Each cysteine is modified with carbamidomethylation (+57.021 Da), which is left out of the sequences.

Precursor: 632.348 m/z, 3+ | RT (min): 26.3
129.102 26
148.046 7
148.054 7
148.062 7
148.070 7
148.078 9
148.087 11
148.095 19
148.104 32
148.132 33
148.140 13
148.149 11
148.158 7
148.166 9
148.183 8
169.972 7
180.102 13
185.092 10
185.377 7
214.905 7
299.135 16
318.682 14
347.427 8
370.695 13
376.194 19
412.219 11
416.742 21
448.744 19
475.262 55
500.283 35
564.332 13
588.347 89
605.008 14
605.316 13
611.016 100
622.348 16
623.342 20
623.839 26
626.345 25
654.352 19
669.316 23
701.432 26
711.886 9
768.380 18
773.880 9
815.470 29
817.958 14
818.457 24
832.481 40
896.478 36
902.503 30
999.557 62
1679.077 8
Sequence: IM(ox)HRDVKPSNILVNSR 0.99
Theoretical neutral mass: 1894.0207 Da
Explained intensity: 65%
Measured neutral mass: 1894.022 Da
Residues the ladder does not order: I1-M2, H3-D5, N14-R16
Fragment annotation:
129.102 26 ?
148.046 7 ?
148.054 7 ?
148.062 7 ?
148.070 7 ?
148.078 9 ?
148.087 11 ?
148.095 19 ?
148.104 32 ?
148.132 33 ?
148.140 13 ?
148.149 11 ?
148.158 7 ?
148.166 9 ?
148.183 8 ?
169.972 7 ?
180.102 13 ?
185.092 10 int PS
185.377 7 ?
214.905 7 ?
299.135 16 int PSN
318.682 14 ?
347.427 8 ?
370.695 13 ?
376.194 19 y(3)
412.219 11 int PSNI
416.742 21 ?
448.744 19 b(7)++
475.262 55 y(4)
500.283 35 y(9)++
564.332 13 y(10)++
588.347 89 y(5)
605.008 14 ?
605.316 13 b(5)-CH4SO
611.016 100 p-CH4SO+++
622.348 16 ?
623.342 20 ?
623.839 26 ?
626.345 25 p-H2O+++
654.352 19 b(11)++
669.316 23 b(5)
701.432 26 y(6)
711.886 9 ?
768.380 18 b(6)
773.880 9 ?
815.470 29 y(7)
817.958 14 y(14)++
818.457 24 y(14)++ iso1
832.481 40 b(7)-CH4SO
896.478 36 b(7)
902.503 30 y(8)
999.557 62 y(9)
1679.077 8 ?

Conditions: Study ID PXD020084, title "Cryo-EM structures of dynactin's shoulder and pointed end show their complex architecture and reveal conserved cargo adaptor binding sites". The sample was sourced from Homo sapiens. Sample details: run type: fraction series; material: purified dynactin complex from brain; treatment: BS3 crosslinking; dose: 1.5 mM BS3; time: 2 hours crosslinking at 4 °C; extract: strong cation exchange crosslink enrichment; fraction: SCX fractions 24-27. The peptides come from proteins digested with trypsin. Instrument: Orbitrap Fusion Lumos.